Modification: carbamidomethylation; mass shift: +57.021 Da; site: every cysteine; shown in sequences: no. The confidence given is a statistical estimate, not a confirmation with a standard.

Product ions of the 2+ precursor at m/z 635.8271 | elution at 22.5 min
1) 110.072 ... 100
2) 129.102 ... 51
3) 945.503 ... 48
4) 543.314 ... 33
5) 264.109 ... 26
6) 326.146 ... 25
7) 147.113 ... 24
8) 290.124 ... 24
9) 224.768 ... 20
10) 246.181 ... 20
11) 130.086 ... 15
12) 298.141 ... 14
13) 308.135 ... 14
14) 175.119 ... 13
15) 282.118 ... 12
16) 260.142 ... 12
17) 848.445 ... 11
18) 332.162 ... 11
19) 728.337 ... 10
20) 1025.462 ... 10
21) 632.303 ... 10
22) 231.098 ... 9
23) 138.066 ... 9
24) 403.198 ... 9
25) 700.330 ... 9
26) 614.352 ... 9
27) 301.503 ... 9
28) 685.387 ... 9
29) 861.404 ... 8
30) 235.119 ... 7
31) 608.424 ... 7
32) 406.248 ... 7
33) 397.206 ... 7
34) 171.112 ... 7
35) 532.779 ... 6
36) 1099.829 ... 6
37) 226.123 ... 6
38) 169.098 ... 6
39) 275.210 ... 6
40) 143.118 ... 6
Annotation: y1 147.113 | y2 246.181 | y5 543.314 | y6 614.352 | y7 685.387 | y8 848.445 | y9 945.503 | b3 326.146 | b7 728.337 | b10 1025.462 | y1-H2O 129.102 | y1-NH3 130.086 | y10-H2O(2+) 532.779 | b3-H2O 308.135 | int AP 169.098 | int HP 235.119 | int PAE 298.141 | int PYA 332.162 | int PAEV 397.206 | int PYAA 403.198 | imm. H 110.072
Plausible peptides:
  STHPYAAPAEVK - firm, 99%
Modified residues: none
Calculated mass: 1269.6354 Da
Share of listed intensity explained: 68%
Stretches of unproven order: S1-H3, P8-E10

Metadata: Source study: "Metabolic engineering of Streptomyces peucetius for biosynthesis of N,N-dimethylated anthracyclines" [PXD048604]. Biological source: Streptomyces peucetius subsp. caesius. Protease: trypsin. Acquired on Q Exactive HF with HCD.